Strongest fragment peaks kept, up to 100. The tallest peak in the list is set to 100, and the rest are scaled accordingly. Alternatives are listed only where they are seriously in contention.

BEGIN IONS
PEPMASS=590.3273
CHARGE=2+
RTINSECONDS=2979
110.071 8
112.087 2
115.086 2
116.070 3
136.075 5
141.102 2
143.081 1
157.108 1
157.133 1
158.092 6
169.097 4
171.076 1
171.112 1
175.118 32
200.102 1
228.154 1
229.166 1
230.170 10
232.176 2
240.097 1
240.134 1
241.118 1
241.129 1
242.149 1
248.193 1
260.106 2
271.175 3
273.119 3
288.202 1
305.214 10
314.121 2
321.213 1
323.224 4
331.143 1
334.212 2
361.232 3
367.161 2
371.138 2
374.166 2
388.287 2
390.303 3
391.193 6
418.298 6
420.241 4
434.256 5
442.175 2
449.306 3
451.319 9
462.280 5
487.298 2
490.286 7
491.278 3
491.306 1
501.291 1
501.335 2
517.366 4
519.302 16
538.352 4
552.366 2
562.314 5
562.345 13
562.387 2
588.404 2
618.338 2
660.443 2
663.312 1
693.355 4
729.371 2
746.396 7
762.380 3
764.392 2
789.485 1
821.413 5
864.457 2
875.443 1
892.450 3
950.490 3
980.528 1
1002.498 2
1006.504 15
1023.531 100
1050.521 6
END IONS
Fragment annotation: 112.087 = R-NH3 immonium, 157.108 = y(1)-H2O+, 158.092 = y(1)-NH3+, 175.118 = y(1)+, 271.175 = y(2)-NH3+, 288.202 = y(2)+, 305.214 = tag ion, 434.256 = b(1)+, 487.298 = y(5)+, 562.314 = b(2)+, 618.338 = y(6)+, 693.355 = b(3)+, 729.371 = y(7)-NH3+, 746.396 = y(7)+, 764.392 = b(4)+, 821.413 = b(5)+, 864.457 = a(6)+, 892.450 = b(6)+
Sequences that fit:
1) (tmtpro)-EQMAGALR (99%)
Mods: a TMTpro tag on the N-terminus
Formula: C43[13C]7H87N13[15N]2O15S
Intensity explained: 23%
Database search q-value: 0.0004
From protein: KN motif and ankyrin repeat domain-containing protein 2 (Kank2, Q8BX02)
Protein positions: 192-199
Observed mass: 1178.640 Da
Order taken from the database: none

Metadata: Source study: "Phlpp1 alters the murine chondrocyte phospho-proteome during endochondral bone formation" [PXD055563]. Sampled organism(s): Mus musculus. The study asks whether the phosphatases Phlpp1 and Phlpp2 regulate endochondral ossification and how their loss changes chondrocyte signaling. Chondrocytes from wild type, Phlpp1-/-, Phlpp2-/- and Phlpp1/2 double knockout mice were profiled by TMTpro-multiplexed total and phospho-proteomics, alongside transcriptomics. Cell lysis in SDS/TEAB, S-trap trypsin digestion, TMTpro labelling, basic pH fractionation into 12 concatenated fractions; part analysed as total proteome, rest Fe-NTA phosphopeptide enriched; nanoLC C18 120 min gradient, Orbitrap Eclipse DDA. Experimental condition: material: chondrocytes; extract: total protein (unenriched); fraction: 10. Proteins were subjected to digestion with trypsin.